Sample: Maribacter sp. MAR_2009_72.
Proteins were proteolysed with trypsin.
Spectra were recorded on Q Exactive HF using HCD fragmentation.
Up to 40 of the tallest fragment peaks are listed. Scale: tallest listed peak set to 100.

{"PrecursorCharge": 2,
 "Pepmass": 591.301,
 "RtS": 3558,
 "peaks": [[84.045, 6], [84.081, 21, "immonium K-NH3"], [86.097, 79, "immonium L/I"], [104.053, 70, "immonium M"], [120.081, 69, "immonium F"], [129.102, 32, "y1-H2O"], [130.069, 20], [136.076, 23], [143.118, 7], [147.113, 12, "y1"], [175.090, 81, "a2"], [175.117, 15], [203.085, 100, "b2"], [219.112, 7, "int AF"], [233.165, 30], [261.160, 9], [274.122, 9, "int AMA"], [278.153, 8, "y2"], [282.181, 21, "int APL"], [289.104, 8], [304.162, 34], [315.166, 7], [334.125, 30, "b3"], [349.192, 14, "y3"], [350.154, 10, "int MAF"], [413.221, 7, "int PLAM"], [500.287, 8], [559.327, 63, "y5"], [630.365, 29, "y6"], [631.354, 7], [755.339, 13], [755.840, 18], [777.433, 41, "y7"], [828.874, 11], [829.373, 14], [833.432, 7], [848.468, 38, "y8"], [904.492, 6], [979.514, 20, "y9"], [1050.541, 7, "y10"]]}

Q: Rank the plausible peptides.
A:
- MAMAFAPLAMK, confident

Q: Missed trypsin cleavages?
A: Missed sites: 0.

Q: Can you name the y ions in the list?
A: y1, y2, y3, y5, y6, y7, y8, y9 and y10.

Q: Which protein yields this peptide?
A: 3-phosphoshikimate 1-carboxyvinyltransferase (aroA, A0A1H4JHQ0, Maribacter dokdonensis), residues 367 to 377.

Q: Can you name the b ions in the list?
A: b2 and b3.